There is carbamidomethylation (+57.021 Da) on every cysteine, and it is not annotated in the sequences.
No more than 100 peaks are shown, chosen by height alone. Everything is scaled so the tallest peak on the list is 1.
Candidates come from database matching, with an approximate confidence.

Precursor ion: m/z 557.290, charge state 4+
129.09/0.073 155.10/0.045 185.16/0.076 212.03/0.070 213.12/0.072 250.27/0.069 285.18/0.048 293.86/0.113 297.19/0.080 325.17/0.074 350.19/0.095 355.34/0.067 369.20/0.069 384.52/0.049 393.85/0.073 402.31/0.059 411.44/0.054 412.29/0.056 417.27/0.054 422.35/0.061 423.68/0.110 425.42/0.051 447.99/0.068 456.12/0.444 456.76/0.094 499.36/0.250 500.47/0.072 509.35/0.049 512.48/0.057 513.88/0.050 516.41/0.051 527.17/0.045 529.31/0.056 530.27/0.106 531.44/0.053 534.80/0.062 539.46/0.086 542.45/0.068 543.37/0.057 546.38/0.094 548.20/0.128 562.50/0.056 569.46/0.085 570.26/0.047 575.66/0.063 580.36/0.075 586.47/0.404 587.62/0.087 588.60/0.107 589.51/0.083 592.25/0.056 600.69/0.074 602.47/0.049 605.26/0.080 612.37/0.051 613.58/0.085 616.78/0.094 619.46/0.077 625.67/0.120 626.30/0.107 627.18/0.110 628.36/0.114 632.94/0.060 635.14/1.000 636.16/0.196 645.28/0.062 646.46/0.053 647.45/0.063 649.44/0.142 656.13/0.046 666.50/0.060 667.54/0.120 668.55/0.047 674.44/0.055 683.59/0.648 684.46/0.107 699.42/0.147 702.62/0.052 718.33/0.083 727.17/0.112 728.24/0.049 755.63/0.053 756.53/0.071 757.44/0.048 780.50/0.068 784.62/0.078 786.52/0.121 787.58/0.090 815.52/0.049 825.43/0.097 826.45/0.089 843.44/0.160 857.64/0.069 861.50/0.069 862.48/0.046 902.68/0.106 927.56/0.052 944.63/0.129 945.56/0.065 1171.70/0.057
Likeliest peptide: ESDKDAAGSPPGGLSASLSPVRK
Assignment confidence: confident
Mods: none | Molecular formula: C93H156N28O35 | Calculated mass: 2225.1288 Da | Matched intensity: 43% | Bond coverage: 11 of 22 | Organism: Toxoplasma gondii | Precursor neutral mass: 2225.131 Da | Order not shown by the fragments: E1-G8, G12-L14, V21-K23
Assigned peaks: 402.31 y3; 499.36 y4; 293.86 y5++; 699.42 y6; 786.52 y7; 857.64 y8; 944.63 y9; 1171.70 y12; 635.14 y13++; 423.68 y13+++; 683.59 y14++; 456.12 y14+++; 727.17 y15++; 861.50 b9; 569.46 y5-NH3; 628.36 b6-H2O; 843.44 b9-H2O; 350.19 y6++ or b7-H2O++; 586.47 y5 or y12++; 500.47 y4 M+1; 862.48 b9 M+1; 945.56 y9 M+1

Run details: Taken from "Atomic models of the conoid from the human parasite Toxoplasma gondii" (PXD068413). The material is from Toxoplasma gondii. Digested with trypsin. Run on Orbitrap Eclipse. MS2 resolution: low (0.5 m/z tolerance).